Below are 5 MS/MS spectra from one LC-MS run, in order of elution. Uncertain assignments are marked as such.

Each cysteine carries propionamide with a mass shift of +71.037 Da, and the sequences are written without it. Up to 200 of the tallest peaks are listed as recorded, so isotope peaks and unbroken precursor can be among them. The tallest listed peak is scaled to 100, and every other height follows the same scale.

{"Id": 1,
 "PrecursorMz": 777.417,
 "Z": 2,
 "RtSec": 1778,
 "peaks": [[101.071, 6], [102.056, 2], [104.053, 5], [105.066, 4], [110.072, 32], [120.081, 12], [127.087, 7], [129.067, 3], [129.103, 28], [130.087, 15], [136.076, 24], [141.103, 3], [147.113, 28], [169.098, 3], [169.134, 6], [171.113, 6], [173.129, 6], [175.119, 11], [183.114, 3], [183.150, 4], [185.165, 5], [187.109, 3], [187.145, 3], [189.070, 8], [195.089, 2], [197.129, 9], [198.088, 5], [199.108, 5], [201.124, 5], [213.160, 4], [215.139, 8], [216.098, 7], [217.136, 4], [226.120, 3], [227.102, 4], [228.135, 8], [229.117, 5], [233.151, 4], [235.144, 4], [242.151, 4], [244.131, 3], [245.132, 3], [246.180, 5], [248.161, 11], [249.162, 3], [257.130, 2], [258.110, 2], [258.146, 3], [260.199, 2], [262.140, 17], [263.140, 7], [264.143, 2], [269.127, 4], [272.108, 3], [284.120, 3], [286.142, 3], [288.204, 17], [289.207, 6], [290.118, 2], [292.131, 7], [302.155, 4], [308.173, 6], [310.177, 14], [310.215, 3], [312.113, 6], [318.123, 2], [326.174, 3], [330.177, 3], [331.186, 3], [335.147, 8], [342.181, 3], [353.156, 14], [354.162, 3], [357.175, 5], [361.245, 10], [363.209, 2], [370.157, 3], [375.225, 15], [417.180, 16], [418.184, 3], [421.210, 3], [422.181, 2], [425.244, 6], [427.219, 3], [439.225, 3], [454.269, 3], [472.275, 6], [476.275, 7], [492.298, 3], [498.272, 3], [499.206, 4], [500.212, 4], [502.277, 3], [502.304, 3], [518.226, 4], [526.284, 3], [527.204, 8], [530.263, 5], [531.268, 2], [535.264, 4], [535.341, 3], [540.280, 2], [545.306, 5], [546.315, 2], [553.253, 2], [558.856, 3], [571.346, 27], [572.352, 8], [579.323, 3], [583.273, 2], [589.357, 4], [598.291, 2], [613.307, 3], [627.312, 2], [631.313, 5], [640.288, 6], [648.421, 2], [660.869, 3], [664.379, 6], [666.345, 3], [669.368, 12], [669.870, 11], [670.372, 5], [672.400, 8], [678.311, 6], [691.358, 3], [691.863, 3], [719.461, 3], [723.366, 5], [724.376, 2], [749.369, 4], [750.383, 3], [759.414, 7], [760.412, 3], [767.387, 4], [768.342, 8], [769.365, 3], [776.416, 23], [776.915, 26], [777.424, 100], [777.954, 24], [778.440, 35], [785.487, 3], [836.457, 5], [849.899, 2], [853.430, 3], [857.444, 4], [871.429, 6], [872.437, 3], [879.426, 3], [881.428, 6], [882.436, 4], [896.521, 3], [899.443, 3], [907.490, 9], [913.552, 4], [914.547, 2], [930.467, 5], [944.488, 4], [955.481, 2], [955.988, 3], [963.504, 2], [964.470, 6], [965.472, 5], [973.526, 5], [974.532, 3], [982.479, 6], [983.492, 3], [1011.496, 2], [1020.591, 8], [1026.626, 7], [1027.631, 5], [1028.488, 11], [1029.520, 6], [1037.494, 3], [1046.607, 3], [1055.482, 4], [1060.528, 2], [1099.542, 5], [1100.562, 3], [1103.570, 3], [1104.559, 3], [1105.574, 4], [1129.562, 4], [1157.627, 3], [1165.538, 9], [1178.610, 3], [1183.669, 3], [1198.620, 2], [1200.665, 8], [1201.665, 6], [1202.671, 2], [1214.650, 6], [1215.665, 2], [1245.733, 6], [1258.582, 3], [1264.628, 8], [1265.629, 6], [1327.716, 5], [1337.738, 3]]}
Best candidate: SQHCLQLTPVLDK selected as M+1
Chance of being right: 99%
Modified residues: only the fixed ones
Neutral mass: 1552.819 Da (M+1 peak)
Peak assignments:
immonium Q	101.071
immonium H	110.072
y1-H2O+	129.103
y1-NH3+	130.087
y1+	147.113
b2-H2O+	198.088
b2+	216.098
y2-H2O+	244.131
y2+	262.140
internal PVL	310.215
b3-H2O+	335.147
b3+	353.156
b3+ isotope	354.162
y3+	375.225
internal PVLD	425.244
a4+	499.206
a4+ isotope	500.212
b4+	527.204
internal QHCL	553.253
y5+	571.346
y5+ isotope	572.352
b5+	640.288
y11++	669.368
y11++ isotope	669.870
y11++ 2nd isotope	670.372
y6+	672.400
b6+	768.342
precursor++	776.915
y7+	785.487
b7+	881.428
b7+ isotope	882.436
b8-H2O+	964.470
b8-H2O+ isotope	965.472
b8+	982.479
y9+	1026.626
y9+ isotope	1027.631
b10+	1178.610
y10+	1200.665
y10+ isotope	1201.665
y10+ 2nd isotope	1202.671
y11+	1337.738

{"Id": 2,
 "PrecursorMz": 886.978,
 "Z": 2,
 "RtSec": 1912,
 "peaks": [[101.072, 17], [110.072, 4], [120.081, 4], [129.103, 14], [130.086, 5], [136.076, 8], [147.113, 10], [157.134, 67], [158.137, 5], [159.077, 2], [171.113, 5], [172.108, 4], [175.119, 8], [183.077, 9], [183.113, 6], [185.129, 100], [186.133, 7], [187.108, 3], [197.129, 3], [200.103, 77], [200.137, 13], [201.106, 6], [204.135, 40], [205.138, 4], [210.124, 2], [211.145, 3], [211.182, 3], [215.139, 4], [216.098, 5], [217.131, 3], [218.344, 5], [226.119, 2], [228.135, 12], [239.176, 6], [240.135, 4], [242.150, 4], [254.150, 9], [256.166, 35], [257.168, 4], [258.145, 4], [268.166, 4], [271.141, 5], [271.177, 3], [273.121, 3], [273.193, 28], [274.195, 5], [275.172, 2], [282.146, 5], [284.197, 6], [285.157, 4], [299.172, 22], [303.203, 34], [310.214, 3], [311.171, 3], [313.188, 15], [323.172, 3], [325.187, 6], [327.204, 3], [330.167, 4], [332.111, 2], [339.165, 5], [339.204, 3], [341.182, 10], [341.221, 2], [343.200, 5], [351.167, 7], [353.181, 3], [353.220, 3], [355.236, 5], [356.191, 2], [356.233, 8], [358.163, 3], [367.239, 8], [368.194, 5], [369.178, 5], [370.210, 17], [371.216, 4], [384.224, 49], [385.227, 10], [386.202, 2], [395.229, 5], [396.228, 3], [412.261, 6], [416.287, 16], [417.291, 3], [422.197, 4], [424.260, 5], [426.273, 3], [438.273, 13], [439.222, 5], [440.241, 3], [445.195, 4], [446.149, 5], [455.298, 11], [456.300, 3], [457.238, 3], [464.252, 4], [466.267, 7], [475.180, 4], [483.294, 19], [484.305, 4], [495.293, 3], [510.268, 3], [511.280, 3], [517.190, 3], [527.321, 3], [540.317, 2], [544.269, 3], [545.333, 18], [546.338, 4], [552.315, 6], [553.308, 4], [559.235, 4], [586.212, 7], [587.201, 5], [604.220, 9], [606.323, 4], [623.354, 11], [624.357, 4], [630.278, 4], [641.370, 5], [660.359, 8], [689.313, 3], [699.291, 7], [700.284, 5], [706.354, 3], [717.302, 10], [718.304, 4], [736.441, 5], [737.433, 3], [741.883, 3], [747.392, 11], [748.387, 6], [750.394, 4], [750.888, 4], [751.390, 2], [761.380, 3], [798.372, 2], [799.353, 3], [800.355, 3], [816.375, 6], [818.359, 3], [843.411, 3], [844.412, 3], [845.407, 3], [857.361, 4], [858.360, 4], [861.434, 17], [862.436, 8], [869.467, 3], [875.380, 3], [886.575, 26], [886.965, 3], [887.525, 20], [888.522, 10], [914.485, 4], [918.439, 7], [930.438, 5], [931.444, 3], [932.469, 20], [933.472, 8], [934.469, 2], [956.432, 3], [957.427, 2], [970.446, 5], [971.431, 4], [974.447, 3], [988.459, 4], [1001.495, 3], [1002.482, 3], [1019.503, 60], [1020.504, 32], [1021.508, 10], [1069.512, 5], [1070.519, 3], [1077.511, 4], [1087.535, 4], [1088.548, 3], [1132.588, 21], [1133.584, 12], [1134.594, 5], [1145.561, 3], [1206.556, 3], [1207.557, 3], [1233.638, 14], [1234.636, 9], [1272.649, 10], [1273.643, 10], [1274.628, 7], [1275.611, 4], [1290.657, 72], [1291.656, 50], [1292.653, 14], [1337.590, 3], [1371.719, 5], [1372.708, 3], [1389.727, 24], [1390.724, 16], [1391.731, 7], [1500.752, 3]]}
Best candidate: AIAQVGTISANSDELVGK
Chance of being right: 75%
Other candidates: another sequence or form (25%)
Neutral mass: 1771.941 Da
Peak assignments:
immonium Q	101.072
y1-H2O+	129.103
y1-NH3+	130.086
y1+	147.113
a2+	157.134
a2+ isotope	158.137
internal GT	159.077
internal AQ-CO	172.108
b2+	185.129
b2+ isotope	186.133
y2-NH3+	187.108
internal TI-H2O	197.129
internal AQ	200.103
internal AQ isotope	201.106
y2+	204.135
y2+ isotope	205.138
internal TI	215.139
internal QV	228.135
internal VGT-H2O	240.135
b3+	256.166
b3+ isotope	257.168
internal VGT	258.145
internal SAN	273.121
internal QVG	285.157
internal AQV	299.172
y3+	303.203
internal IAQ	313.188
internal SDE	332.111
internal AQVG	356.191
a4+	356.233
internal DEL	358.163
b4+	384.224
b4+ isotope	385.227
internal QVGT	386.202
y4+	416.287
y4+ isotope	417.291
internal SDEL	445.195
a5+	455.298
a5+ isotope	456.300
b5-NH3+	466.267
b5+	483.294
y5-H2O+	527.321
b6+	540.317
y5+	545.333
y5+ isotope	546.338
b7-H2O+	623.354
b7-H2O+ isotope	624.357
b7+	641.370
y6+	660.359
b8-H2O+	736.441
y7+	747.392
y15-H2O++	750.394
y15-H2O++ isotope	750.888
y15-H2O++ 2nd isotope	751.390
y8-NH3+	844.412
y8+	861.434
y8+ isotope	862.436
y9+	932.469
y9+ isotope	933.472
y9+ 2nd isotope	934.469
y10-H2O+	1001.495
y10-NH3+	1002.482
y10+	1019.503
y10+ isotope	1020.504
y10+ 2nd isotope	1021.508
y11+	1132.588
y11+ isotope	1133.584
y11+ 2nd isotope	1134.594
y12+	1233.638
y12+ isotope	1234.636
y13-H2O+	1272.649
y13-H2O+ isotope	1273.643
y13+	1290.657
y13+ isotope	1291.656
y13+ 2nd isotope	1292.653
y14-H2O+	1371.719
y14+	1389.727
y14+ isotope	1390.724
y14+ 2nd isotope	1391.731
y15-NH3+	1500.752

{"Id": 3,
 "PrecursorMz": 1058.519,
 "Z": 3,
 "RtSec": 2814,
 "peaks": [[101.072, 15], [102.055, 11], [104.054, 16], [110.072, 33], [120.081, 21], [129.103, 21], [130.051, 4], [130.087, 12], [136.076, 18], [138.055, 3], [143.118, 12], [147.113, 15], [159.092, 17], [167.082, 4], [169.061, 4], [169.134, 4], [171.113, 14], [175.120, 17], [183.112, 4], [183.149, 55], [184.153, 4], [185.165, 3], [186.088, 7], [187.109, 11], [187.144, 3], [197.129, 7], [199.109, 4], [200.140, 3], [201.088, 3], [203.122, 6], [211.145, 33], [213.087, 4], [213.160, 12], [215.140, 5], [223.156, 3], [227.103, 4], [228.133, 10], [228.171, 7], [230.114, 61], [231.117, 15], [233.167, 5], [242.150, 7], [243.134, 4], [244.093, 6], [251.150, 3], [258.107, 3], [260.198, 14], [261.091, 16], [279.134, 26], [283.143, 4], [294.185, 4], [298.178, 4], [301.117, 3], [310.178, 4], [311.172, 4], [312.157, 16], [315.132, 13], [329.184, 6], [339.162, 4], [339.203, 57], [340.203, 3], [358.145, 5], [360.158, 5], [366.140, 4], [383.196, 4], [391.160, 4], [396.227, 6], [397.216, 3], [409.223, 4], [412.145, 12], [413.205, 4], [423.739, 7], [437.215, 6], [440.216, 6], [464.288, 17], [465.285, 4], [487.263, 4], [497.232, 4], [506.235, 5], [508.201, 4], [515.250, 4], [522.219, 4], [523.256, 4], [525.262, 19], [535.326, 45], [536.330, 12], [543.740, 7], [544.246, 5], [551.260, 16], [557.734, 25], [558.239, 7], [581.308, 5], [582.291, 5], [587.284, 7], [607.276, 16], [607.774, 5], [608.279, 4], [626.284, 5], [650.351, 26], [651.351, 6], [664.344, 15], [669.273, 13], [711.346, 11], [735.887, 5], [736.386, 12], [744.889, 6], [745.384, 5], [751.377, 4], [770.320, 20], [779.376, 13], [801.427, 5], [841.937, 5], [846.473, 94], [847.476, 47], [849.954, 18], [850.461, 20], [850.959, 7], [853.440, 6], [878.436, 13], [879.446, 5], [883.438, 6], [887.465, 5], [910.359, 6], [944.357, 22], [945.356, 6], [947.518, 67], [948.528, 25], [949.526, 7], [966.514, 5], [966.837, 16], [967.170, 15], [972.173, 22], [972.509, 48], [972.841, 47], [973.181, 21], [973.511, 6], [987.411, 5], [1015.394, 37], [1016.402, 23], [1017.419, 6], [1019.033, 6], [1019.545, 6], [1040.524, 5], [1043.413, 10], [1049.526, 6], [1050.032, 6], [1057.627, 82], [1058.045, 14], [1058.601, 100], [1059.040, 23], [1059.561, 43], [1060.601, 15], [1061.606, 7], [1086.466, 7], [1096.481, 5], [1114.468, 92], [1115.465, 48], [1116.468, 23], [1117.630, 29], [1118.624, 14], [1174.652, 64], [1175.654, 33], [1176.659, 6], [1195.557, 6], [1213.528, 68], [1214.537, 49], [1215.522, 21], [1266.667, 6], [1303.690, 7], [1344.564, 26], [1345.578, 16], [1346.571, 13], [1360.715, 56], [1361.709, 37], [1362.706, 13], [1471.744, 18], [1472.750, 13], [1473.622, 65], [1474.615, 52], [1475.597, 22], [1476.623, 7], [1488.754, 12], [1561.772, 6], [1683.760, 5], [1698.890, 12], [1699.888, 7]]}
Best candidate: AVMDDHTCAVVMEPIQGEGGITPVDAGFLK selected as M+2
Chance of being right: 99%
Modified residues: only the fixed ones
Neutral mass: 3172.535 Da (M+2 peak)
Peak assignments:
immonium Q	101.072
immonium E	102.055
immonium M	104.054
immonium H	110.072
immonium F	120.081
y1-H2O+	129.103
y1-NH3+	130.087
a2+	143.118
y1+	147.113
internal PV-CO	169.134
b2+	171.113
internal PI-CO	183.149
internal PI-CO isotope	184.153
internal QG	186.088
internal IT-CO	187.144
internal PV	197.129
internal TP	199.109
internal VM-CO	203.122
internal PI	211.145
internal IT	215.140
internal EP	227.103
internal GGI	228.133
internal VM	231.117
internal IQ	242.150
internal GEG	244.093
y2+	260.198
internal ME	261.091
internal TPV	298.178
internal GEGG	301.117
internal PVD	312.157
internal QGE	315.132
internal GGIT	329.184
internal PIQ	339.203
internal PIQ isotope	340.203
internal MEP	358.145
internal VME	360.158
internal PVDA	383.196
internal DAGF	391.160
internal PIQG	396.227
internal TPVD	413.205
y8++	423.739
internal PVDAG	440.216
y4+	464.288
b9++	508.201
y5+	535.326
y5+ isotope	536.330
b10++	557.734
b10++ isotope	558.239
internal PIQGEG	582.291
internal PVDAGF	587.284
b11++	607.276
b11++ isotope	607.774
b11++ 2nd isotope	608.279
y6+	650.351
y6+ isotope	651.351
b6+	669.273
y15-H2O++	735.887
y15-NH3++	736.386
y15++	744.889
y15++ isotope	745.384
b7+	770.320
y16++	801.427
y8+	846.473
y8+ isotope	847.476
y17++	849.954
y17++ isotope	850.461
y17++ 2nd isotope	850.959
b8+	944.357
b8+ isotope	945.356
y9+	947.518
y9+ isotope	948.528
y9+ 2nd isotope	949.526
b9+	1015.394
b9+ isotope	1016.402
y10+	1060.601
y10+ isotope	1061.606
a10+	1086.466
b10+	1114.468
b10+ isotope	1115.465
b10+ 2nd isotope	1116.468
y11+	1117.630
y11+ isotope	1118.624
y12+	1174.652
y12+ isotope	1175.654
y12+ 2nd isotope	1176.659
b11+	1213.528
b11+ isotope	1214.537
y13+	1303.690
b12+	1344.564
b12+ isotope	1345.578
b12+ 2nd isotope	1346.571
y14+	1360.715
y14+ isotope	1361.709
y14+ 2nd isotope	1362.706
y15-NH3+	1471.744
y15-NH3+ isotope	1472.750
b13+	1473.622
b13+ isotope	1474.615
y15+	1488.754
b15+	1683.760
y17+	1698.890
y17+ isotope	1699.888

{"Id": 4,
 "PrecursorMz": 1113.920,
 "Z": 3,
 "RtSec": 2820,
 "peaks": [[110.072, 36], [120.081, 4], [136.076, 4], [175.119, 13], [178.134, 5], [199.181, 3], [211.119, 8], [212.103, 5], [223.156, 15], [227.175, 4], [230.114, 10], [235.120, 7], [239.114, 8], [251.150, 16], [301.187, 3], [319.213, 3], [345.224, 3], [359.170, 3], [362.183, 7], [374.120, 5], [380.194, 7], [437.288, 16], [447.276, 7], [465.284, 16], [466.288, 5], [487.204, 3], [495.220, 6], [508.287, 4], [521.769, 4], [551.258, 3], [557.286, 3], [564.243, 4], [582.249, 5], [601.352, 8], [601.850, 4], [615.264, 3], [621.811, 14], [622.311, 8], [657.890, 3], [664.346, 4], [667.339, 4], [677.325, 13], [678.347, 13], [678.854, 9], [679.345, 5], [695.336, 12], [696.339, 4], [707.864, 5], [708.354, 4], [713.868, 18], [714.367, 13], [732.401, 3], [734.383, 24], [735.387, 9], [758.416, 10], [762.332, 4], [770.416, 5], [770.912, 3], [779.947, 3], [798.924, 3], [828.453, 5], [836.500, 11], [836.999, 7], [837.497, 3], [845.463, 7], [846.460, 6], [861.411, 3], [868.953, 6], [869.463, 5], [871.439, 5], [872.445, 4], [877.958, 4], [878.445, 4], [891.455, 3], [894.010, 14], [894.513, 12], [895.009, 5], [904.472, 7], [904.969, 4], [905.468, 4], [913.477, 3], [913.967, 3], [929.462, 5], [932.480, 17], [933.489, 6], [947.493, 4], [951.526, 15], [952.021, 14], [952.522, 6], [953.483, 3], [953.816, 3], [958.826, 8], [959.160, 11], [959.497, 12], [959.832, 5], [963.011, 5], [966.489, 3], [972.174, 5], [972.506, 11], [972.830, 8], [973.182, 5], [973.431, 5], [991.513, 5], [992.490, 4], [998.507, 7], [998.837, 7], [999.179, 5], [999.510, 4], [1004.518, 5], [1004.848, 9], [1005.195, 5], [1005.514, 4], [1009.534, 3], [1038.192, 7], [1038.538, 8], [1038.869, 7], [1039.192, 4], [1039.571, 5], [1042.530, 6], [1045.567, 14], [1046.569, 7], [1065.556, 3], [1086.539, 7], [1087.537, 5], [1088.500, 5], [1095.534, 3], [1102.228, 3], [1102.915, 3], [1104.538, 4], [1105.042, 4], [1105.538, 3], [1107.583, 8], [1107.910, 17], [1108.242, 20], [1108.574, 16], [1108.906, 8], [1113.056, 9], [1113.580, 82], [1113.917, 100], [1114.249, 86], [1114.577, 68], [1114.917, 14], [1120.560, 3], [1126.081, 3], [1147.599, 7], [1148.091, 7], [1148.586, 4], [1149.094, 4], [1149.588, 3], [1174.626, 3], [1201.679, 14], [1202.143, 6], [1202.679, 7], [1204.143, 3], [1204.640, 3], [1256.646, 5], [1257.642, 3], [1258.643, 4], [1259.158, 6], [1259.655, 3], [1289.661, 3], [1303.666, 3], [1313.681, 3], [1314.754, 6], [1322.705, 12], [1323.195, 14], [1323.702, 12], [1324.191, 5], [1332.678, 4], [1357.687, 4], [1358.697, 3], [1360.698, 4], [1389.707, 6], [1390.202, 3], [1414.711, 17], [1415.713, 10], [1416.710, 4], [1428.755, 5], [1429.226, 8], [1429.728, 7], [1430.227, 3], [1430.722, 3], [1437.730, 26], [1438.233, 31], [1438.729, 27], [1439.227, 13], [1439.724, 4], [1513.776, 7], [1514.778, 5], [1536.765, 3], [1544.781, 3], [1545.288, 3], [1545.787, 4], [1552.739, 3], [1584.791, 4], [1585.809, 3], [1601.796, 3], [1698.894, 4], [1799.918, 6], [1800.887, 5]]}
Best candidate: HIEDSIPHIAELALGGTAVGTGLNTHPEYAVR selected as M+1
Chance of being right: 90%
Modified residues: none
Neutral mass: 3338.738 Da (M+1 peak)
Peak assignments:
immonium H	110.072
immonium Y	136.076
y1+	175.119
internal TH-CO	211.119
internal GTA-H2O	212.103
a2+	223.156
internal GTA	230.114
internal PH	235.120
internal TH	239.114
b2+	251.150
y3+	345.224
b3-H2O+	362.183
b3+	380.194
b4+	495.220
y4+	508.287
b9++	521.769
b10++	557.286
b5-H2O+	564.243
b5+	582.249
b11++	621.811
b11++ isotope	622.311
a6+	667.339
b6-H2O+	677.325
b12++	678.347
b12++ isotope	678.854
b6+	695.336
b6+ isotope	696.339
y13++	707.864
b13++	713.868
b13++ isotope	714.367
y6+	734.383
y6+ isotope	735.387
b14++	770.416
b14++ isotope	770.912
b15++	798.924
b17-H2O++	868.953
y7+	871.439
y7+ isotope	872.445
b17++	877.958
y18-H2O++	891.455
b18-H2O++	904.472
b18-H2O++ isotope	904.969
b18-H2O++ 2nd isotope	905.468
b18++	913.477
b8+	929.462
b19++	963.011
y8+	972.506
b20++	991.513
b9+	1042.530
y9+	1086.539
y9+ isotope	1087.537
precursor-H2O+++	1107.583
precursor-NH3+++	1107.910
precursor-NH3+++ isotope	1108.242
precursor-NH3+++ 2nd isotope	1108.574
precursor-NH3+++ 3rd isotope	1108.906
precursor+++	1113.580
precursor+++ isotope	1113.917
precursor+++ 2nd isotope	1114.249
precursor+++ 3rd isotope	1114.577
y11+	1256.646
y11+ isotope	1257.642
y11+ 2nd isotope	1258.643
y11+ 3rd isotope	1259.655
y26-H2O++	1313.681
y26++	1322.705
y26++ isotope	1323.195
y26++ 2nd isotope	1323.702
y12+	1357.687
y12+ isotope	1358.697
y13+	1414.711
y13+ isotope	1415.713
y13+ 2nd isotope	1416.710
y14+	1513.776
y14+ isotope	1514.778
y30++	1544.781
y30++ isotope	1545.288
y30++ 2nd isotope	1545.787
y15+	1584.791
y18+	1799.918

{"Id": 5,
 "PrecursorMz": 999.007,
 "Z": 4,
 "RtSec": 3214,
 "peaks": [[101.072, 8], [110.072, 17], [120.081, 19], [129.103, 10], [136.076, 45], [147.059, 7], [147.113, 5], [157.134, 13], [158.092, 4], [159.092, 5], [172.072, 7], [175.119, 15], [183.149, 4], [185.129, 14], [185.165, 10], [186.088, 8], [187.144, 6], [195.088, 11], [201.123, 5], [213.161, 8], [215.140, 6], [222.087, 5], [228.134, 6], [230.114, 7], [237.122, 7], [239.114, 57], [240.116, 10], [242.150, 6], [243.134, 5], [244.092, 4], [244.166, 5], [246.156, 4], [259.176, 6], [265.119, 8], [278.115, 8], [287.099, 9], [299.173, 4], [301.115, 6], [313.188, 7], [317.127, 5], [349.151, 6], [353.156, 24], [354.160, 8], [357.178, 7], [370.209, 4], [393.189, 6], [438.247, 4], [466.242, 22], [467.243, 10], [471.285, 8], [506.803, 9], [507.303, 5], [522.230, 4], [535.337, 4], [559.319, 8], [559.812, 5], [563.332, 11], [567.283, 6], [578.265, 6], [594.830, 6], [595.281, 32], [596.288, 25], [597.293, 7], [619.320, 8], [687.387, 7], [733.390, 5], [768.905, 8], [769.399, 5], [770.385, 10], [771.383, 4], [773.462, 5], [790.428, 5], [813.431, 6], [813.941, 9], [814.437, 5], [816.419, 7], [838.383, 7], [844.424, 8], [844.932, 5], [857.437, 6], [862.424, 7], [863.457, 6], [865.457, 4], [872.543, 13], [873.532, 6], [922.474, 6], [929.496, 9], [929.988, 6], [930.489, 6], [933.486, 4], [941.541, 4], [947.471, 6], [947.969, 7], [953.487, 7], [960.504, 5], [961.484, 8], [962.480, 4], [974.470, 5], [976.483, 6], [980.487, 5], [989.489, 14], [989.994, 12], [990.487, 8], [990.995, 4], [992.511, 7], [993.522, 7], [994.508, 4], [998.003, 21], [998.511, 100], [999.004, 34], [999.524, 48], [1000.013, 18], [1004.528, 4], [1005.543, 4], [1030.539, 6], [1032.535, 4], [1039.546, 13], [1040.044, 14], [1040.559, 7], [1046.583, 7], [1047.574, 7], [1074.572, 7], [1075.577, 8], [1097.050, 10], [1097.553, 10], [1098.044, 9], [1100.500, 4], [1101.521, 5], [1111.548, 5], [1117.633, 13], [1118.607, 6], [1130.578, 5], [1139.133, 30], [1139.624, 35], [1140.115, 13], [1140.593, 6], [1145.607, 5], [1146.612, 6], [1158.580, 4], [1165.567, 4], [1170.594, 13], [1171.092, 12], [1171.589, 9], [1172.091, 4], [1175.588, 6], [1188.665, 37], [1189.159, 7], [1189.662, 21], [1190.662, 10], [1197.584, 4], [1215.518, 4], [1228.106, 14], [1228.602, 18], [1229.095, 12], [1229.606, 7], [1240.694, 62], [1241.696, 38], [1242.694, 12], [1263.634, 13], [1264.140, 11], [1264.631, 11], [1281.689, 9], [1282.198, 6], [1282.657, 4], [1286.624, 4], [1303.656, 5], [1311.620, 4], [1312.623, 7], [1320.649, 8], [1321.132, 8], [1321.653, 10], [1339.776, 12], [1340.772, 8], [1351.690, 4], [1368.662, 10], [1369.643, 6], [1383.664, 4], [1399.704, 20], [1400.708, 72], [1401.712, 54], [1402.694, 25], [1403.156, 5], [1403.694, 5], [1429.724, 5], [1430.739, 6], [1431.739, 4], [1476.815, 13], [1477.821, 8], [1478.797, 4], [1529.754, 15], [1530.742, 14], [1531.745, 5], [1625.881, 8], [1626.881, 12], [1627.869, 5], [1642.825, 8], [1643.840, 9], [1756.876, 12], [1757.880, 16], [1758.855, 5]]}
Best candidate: AIQLHPLVCAAYNADFDGDQMAVHVPLTLEAQLEAR selected as M+2
Chance of being right: 98%
Modified residues: only the fixed ones
Neutral mass: 3991.999 Da (M+2 peak)
Peak assignments:
immonium Q	101.072
immonium H	110.072
immonium F	120.081
immonium Y	136.076
a2+	157.134
y1-NH3+	158.092
y1+	175.119
b2+	185.129
y2+	246.156
internal NAD	301.115
b3+	313.188
internal CAA	317.127
internal AYN	349.151
a5+	535.337
b10++	559.319
b5+	563.332
b11++	594.830
y6+	687.387
b13++	733.390
b14++	768.905
b7+	773.462
y7+	816.419
b8+	872.543
y8+	929.496
precursor++++	998.511
y9+	1030.539
y19++	1039.546
y19++ isotope	1040.044
b9+	1046.583
y20++	1097.050
y20++ isotope	1097.553
b10+	1117.633
y21++	1170.594
y21++ isotope	1171.092
y21++ 2nd isotope	1171.589
y21++ 3rd isotope	1172.091
b11+	1188.665
b11+ isotope	1189.662
b11+ 2nd isotope	1190.662
y22++	1228.106
y22++ isotope	1228.602
y22++ 2nd isotope	1229.095
y22++ 3rd isotope	1229.606
y11+	1240.694
y11+ isotope	1241.696
y11+ 2nd isotope	1242.694
y23++	1263.634
y23++ isotope	1264.140
y23++ 2nd isotope	1264.631
y24-H2O++	1311.620
y24++	1320.649
y12+	1339.776
y12+ isotope	1340.772
y13+	1476.815
y13+ isotope	1477.821

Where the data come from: The enzyme used for digestion was trypsin. Spectra from Q Exactive.